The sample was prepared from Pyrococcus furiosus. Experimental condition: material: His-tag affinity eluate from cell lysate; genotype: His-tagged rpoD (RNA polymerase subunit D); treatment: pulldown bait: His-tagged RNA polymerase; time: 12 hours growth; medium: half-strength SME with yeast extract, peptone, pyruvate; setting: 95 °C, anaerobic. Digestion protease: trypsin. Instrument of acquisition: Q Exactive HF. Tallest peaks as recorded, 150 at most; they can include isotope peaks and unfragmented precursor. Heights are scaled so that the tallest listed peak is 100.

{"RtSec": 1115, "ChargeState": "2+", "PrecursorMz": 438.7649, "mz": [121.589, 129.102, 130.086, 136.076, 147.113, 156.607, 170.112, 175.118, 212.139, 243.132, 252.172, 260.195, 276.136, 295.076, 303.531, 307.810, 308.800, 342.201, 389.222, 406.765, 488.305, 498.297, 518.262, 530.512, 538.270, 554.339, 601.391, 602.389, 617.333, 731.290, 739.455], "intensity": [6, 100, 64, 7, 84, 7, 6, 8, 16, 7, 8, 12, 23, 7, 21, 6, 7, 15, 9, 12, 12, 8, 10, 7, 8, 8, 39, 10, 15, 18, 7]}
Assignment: M(ox)KIEVIK - 99%
Modified residues: oxidation on M1
Calculated mass: 875.5150 Da
Mass error: +0.3 ppm
Intensity explained: 75%
Protein: DNA-directed RNA polymerase subunit Rpo11 (rpo11, Q8U4N1)
Species: Pyrococcus furiosus
Order not fixed by the main ion series: M1-K2
Assigned peaks: y1-H2O = 129.102; y1-NH3 = 130.086; y1 = 147.113; b2-CH4SO = 212.139; int. IE = 243.132; y2 = 260.195; b2 = 276.136; int. IEV = 342.201; b3 = 389.222; precursor-CH4SO++ = 406.765; y4 = 488.305; b4 = 518.262; y5 = 601.391; y5 iso1 = 602.389; b5 = 617.333